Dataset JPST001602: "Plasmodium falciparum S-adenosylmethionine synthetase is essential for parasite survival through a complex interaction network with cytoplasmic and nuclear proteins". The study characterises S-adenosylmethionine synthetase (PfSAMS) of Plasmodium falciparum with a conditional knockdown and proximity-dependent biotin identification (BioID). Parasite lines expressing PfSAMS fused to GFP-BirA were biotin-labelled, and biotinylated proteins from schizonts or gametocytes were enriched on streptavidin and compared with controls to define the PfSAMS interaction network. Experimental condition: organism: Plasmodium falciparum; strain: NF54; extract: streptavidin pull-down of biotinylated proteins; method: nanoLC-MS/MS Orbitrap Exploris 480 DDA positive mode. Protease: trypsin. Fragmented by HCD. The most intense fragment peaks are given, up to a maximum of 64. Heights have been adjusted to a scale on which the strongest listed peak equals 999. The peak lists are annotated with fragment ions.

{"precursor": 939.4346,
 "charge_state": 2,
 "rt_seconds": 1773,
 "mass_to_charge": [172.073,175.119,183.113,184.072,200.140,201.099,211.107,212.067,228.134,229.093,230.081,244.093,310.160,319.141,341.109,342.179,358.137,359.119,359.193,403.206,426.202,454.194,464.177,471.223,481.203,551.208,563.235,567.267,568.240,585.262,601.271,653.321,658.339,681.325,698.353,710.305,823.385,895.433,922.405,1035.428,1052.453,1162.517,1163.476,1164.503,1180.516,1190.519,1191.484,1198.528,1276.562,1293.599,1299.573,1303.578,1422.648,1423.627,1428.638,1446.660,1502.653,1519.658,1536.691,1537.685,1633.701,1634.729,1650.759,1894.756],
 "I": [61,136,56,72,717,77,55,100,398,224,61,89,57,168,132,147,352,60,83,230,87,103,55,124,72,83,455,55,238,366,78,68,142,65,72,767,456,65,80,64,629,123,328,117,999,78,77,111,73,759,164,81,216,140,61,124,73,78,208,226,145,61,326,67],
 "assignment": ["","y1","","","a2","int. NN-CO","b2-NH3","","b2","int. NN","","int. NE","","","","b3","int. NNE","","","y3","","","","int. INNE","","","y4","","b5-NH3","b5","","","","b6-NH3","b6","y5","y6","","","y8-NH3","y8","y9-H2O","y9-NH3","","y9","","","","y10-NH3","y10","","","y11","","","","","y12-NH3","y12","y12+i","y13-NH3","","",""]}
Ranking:
1) NINNEIQNDIFC(cam)NNR (confidence 99%)
Theoretical neutral mass: 1876.8486 Da
Mass error: +3.2 ppm
Matched intensity: 73%
Bond coverage: 11 of 14
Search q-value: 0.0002
Stretches of unproven order: N1-I2, N8-D9